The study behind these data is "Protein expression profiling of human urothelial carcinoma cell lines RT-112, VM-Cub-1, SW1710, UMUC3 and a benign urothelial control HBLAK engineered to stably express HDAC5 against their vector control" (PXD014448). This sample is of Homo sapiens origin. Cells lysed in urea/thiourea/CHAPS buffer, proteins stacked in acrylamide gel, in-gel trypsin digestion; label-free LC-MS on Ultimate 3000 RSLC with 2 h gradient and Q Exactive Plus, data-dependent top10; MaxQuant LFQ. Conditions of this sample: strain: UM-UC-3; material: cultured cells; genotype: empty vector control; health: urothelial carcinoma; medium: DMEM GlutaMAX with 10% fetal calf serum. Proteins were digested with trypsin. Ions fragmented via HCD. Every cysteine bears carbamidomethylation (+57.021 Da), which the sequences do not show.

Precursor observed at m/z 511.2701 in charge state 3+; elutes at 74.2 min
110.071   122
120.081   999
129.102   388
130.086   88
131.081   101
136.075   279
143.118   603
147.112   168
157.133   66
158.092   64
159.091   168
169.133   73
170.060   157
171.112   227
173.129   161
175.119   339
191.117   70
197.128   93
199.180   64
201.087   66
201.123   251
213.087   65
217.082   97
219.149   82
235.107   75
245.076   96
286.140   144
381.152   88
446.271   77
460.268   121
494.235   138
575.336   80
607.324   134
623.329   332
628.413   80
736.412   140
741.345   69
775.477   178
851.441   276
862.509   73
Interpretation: GGHEIILAAFDNFK (very likely, 90%)
Modified residues: none
Chemical formula: C71H106N18O20
Theoretical neutral mass: 1530.7831 Da
Precursor mass error: +3.5 ppm
Explained intensity: 32%
Backbone bonds with an ion: 5 of 13
Source protein: Formin-like protein 3 (FMNL3, Q8IVF7)
Protein positions: 281-294
Protein's organism: Homo sapiens
Residues whose order the peaks leave open: G1-E4, L7-A8, A9-F13
Identified fragments: imm(F) (120.081), y1-H2O+ (129.102), y1+ (147.112), b5+ (494.235), b6+ (607.324), imm(H) (110.071), y1-NH3+ (130.086), b4+ (381.152), y6+ (741.345)
Further peaks fit a co-eluting peptide: GLDIYVWR, 2+, precursor 511.28. Ions: b2+ (171.112), y1+ (175.119), b3+ (286.140), y3+ (460.268), y4+ (623.329), y5+ (736.412), y6+ (851.441)